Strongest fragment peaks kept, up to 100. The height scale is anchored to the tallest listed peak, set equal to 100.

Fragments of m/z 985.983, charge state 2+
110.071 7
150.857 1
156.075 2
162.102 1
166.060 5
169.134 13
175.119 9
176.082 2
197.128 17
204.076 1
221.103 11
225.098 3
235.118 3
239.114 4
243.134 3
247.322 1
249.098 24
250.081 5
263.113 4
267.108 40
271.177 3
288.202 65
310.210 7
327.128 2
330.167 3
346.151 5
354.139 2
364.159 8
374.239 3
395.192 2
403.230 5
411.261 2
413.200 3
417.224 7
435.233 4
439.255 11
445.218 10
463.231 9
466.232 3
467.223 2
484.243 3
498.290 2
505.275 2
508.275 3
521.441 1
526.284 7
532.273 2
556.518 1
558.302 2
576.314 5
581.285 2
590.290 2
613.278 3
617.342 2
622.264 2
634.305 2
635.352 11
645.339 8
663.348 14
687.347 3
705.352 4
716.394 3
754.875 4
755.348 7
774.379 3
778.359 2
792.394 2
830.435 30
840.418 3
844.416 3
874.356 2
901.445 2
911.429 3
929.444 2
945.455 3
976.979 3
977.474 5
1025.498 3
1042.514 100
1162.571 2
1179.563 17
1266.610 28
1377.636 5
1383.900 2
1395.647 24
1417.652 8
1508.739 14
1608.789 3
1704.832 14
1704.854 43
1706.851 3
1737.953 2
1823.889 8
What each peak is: 175.119 (y1), 288.202 (y2), 403.230 (y3), 532.273 (y4), 716.394 (y6), 830.435 (y7), 945.455 (y8), 1042.514 (y9), 1179.563 (y10), 590.290 (y10++), 1266.610 (y11), 1395.647 (y12), 1508.739 (y13), 754.875 (y13++), 1704.854 (y15), 267.108 (b2), 364.159 (b3), 463.231 (b4), 576.314 (b5), 705.352 (b6), 792.394 (b7), 929.444 (b8), 271.177 (y2-NH3), 1025.498 (y9-NH3), 581.285 (y10-H2O++), 1377.636 (y12-H2O), 844.416 (y15-NH3++), 1823.889 (y16-H2O), 249.098 (b2-H2O), 346.151 (b3-H2O), 445.218 (b4-H2O), 558.302 (b5-H2O), 687.347 (b6-H2O), 774.379 (b7-H2O), 911.429 (b8-H2O), 239.114 (a2), 435.233 (a4), 901.445 (a8), 976.979 (parent-H2O++), 977.474 (parent-NH3++), 169.134 (internal PV-CO), 197.128 (internal PV), 225.098 (internal SH), 235.118 (internal HP), 243.134 (internal IE), 310.210 (internal PVI), 327.128 (internal PDN), 330.167 (internal IES), 354.139 (internal ESH), 439.255 (internal PVIE), 467.223 (internal IESH), 526.284 (internal PVIES), 663.348 (internal PVIESH), 110.071 (imm H)
ID: EHPVIESHPDNALEDLR
Confidence: 0.99
PTMs: none | Molecular formula: C84H131N25O30 | Monoisotopic mass: 1969.9494 Da | Share of listed intensity explained: 81% | Observed mass: 1969.951 Da

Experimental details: Cleavage enzyme: trypsin. The spectra were recorded on Orbitrap Fusion Lumos.